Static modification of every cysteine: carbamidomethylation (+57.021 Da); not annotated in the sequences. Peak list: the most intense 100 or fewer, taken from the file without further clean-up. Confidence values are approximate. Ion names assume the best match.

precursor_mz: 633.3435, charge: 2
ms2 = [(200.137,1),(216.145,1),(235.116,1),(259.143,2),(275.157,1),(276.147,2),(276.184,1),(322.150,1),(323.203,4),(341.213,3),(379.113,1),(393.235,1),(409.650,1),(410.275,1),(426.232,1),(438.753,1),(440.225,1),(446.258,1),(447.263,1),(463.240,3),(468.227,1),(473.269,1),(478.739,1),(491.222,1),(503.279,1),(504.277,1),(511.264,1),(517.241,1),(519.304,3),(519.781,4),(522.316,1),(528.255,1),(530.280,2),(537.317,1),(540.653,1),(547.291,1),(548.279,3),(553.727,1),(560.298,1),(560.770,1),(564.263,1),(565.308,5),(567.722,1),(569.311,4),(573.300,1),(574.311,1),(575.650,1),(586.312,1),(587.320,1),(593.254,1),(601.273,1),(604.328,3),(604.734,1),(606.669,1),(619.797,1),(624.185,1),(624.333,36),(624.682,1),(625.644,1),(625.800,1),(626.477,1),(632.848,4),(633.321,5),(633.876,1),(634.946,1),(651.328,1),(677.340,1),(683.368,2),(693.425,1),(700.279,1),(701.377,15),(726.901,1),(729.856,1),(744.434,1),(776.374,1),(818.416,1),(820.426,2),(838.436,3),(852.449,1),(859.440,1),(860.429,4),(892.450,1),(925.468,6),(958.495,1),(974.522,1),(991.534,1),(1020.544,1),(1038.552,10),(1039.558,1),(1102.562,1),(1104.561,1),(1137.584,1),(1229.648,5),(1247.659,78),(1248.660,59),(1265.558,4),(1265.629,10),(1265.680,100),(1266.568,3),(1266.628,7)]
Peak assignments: 200.137 = a2, 322.150 = internal SHP, 323.203 = b3-18, 341.213 = b3, 426.232 = internal PTGGI, 446.258 = y4, 463.240 = y9^2, 503.279 = y5, 511.264 = y10-17^2, 519.781 = y10^2, 547.291 = b5-18, 548.279 = b5-17, 560.298 = b11^2, 565.308 = b5, 569.311 = y11^2, 586.312 = y6-18, 604.328 = y6, 624.333 = precursor-18^2, 683.368 = y7-18, 701.377 = y7, 820.426 = b8, 838.436 = y8, 859.440 = b9-18, 860.429 = b9-17, 925.468 = y9, 1020.544 = y10-18, 1038.552 = y10, 1039.558 = y10 iso1, 1102.562 = b11-17, 1265.680 = precursor
Shortlist:
1. QVLSHPTGGIEK 99%
Modified residues: none; Formula: C55H92N16O18; Precursor error: -4.0 ppm; Matched intensity: 48%; Cleavages seen: 9 of 11; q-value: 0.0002; Taxon: Akkermansia muciniphila

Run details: The biological source of the sample is Akkermansia muciniphila ATCC BAA-835. Recorded for this sample: strain: ATCC BAA-835; treatment: monoculture; medium: BHI base medium; material: cell pellet; time: 24 h. Proteins were digested with trypsin. Instrument: timsTOF Pro.